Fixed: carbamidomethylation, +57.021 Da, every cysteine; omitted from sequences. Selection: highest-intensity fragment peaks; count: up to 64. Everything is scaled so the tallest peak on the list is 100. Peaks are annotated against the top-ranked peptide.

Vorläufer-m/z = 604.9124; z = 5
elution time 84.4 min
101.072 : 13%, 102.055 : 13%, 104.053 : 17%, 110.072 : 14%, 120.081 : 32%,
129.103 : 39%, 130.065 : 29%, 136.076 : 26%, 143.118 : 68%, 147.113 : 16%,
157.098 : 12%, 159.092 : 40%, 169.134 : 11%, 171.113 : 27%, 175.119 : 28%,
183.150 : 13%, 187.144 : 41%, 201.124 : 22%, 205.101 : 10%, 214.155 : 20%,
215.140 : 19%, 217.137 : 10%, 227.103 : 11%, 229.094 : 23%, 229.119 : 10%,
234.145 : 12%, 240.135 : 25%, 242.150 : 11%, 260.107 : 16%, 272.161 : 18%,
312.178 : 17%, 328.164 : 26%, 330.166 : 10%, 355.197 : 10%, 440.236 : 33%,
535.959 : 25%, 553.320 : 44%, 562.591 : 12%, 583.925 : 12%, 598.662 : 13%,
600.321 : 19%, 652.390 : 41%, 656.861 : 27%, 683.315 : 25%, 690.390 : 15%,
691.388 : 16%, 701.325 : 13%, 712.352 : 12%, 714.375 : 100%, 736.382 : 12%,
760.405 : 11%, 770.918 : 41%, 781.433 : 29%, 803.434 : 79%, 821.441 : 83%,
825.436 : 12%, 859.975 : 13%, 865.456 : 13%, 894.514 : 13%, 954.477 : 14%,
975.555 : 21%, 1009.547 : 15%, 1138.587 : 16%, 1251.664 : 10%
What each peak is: 175.12 -> y1 | 312.18 -> y2 | 440.24 -> y3 | 553.32 -> y4 | 652.39 -> y5 | 781.43 -> y6 | 894.51 -> y7 | 1009.55 -> y8 | 1138.59 -> y9 | 1251.66 -> y10 | 690.39 -> y11 2+ | 803.43 -> y13 2+ | 535.96 -> y13 3+ | 859.98 -> y14 2+ | 701.33 -> b5 | 240.14 -> b2-H2O | 683.32 -> b5-H2O | 102.06 -> a1 | 355.20 -> PEK internal | 712.35 -> PEKLED internal | 101.07 -> immonium Q | 104.05 -> immonium M | 110.07 -> immonium H | 159.09 -> immonium W
Sequences that fit:
1. EKEQWLNNMQIPEKLEDLEVIQHR with an M+1 precursor (high)
Calculated mass: 3018.5233 Da
Matched intensity: 37%
Protein match: Spectrin beta chain, non-erythrocytic 1 (SPTBN1, Q01082)
Position in protein: 867-890
Species: Homo sapiens
Precursor neutral mass: 3019.526 Da (M+1 peak)

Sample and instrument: The sample originates from Homo sapiens. Sample conditions: material: kidney tissue; method: LC-MS/MS, Q Exactive HF. The spectra were recorded with HCD fragmentation.